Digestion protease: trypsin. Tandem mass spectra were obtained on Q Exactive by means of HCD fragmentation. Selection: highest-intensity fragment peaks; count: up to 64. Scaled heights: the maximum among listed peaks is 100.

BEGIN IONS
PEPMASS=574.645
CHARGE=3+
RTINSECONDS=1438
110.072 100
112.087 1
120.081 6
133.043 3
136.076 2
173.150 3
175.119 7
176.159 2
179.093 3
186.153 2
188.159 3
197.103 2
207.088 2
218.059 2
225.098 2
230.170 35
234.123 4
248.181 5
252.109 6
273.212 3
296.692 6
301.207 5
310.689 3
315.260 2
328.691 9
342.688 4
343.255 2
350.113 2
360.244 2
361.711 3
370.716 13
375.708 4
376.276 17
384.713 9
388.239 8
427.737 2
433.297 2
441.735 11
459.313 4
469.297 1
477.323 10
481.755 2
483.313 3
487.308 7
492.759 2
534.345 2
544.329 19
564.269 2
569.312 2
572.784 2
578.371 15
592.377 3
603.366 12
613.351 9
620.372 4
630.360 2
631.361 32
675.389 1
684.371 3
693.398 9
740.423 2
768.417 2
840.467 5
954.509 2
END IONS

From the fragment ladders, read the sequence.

The precursor m/z of 574.645 at charge 3+ translates to a neutral mass of 1720.913 Da.

The y-ion series, read from the C-terminus, with a start of 19.018 (water plus a proton):
y1 376.276: +357.258 = K(+229.16)
y2 477.323: +101.047 = T
y3 578.371: +101.048 = T
y4 693.398: +115.027 = D
y5 840.467: +147.069 = F
y6 954.509: +114.042 = N
MH+ exceeds the last y ion by 767.41, corresponding to residues not identified by this step

b series, N-terminal residue first, counted from a proton (1.007):
b1 301.207: +300.200 = A with the terminal +229.16
b2 388.239: +87.032 = S
b3 487.308: +99.069 = V
b4 544.329: +57.021 = G
b5 631.361: +87.032 = S
b6 768.417: +137.056 = H

Calculated mass 1720.915 Da; matched peptide [TMT6plex]-ASVGSHNFDTTK[TMT6plex].

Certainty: secure
Labelled peaks: 110.072: imm. H | 120.081: imm. F | 197.103: SH-CO internal | 207.088: SH-H2O internal | 225.098: SH internal | 230.170: whole tag | 252.109: HN internal | 273.212: a1 | 301.207: b1 | 360.244: a2 | 375.708: b6-H2O++ | 376.276: y1 | 384.713: b6++ | 388.239: b2 | 441.735: b7++ | 459.313: a3 | 469.297: b3-H2O | 477.323: y2 | 487.308: b3 | 544.329: b4 | 564.269: b9-NH3++ | 572.784: b9++ | 578.371: y3 | 603.366: a5 | 613.351: b5-H2O | 631.361: b5 | 675.389: y4-H2O | 693.398: y4 | 740.423: a6 | 768.417: b6 | 840.467: y5 | 954.509: y6